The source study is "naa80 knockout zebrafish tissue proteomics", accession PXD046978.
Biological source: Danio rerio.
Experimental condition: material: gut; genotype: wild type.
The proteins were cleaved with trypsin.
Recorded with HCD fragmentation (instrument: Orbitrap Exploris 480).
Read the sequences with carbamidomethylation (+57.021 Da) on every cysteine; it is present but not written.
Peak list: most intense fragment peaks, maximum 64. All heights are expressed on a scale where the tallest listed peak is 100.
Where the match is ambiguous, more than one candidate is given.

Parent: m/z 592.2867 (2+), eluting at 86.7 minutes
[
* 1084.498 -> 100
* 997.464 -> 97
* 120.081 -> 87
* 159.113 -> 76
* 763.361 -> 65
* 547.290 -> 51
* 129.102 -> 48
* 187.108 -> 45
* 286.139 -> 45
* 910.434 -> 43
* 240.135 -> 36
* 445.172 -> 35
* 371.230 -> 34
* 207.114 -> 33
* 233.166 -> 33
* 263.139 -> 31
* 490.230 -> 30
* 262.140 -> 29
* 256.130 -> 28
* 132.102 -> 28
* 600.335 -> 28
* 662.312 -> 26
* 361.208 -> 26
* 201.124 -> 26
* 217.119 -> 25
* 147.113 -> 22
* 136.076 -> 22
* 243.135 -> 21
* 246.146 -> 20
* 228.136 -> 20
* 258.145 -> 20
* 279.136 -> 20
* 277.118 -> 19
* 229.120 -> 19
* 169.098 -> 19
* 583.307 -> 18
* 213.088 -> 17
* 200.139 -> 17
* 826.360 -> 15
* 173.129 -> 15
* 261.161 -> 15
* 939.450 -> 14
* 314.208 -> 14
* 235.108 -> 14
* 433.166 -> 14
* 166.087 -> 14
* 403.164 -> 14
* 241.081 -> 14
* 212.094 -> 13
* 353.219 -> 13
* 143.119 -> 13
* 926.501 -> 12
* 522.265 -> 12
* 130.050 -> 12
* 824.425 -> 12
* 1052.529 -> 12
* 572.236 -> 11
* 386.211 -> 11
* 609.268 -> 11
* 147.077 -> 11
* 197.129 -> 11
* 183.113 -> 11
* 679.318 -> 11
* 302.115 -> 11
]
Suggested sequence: VSSFTDWVDK
Probability correct: 0.99
Modified residues: none | Elemental formula: C54H78N12O18 | Calculated monoisotopic mass: 1182.5557 Da | Precursor error: +2.7 ppm | Bonds covered: 9 of 9 | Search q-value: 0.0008 | Protein's organism: Danio rerio | Order taken from the database: none
Peak annotations: 120.08 -> imm F; 129.10 -> y(1)-H2O; 147.11 -> y(1); 159.11 -> a(2); 169.10 -> b(2)-H2O; 187.11 -> b(2); 207.11 -> SF-CO internal; 235.11 -> SF internal; 246.15 -> a(3); 256.13 -> b(3)-H2O; 262.14 -> y(2); 302.12 -> DW internal; 361.21 -> y(3); 403.16 -> TDW internal; 490.23 -> y(8)-H2O++; 547.29 -> y(4); 662.31 -> y(5); 763.36 -> y(6); 910.43 -> y(7); 997.46 -> y(8); 1084.50 -> y(9)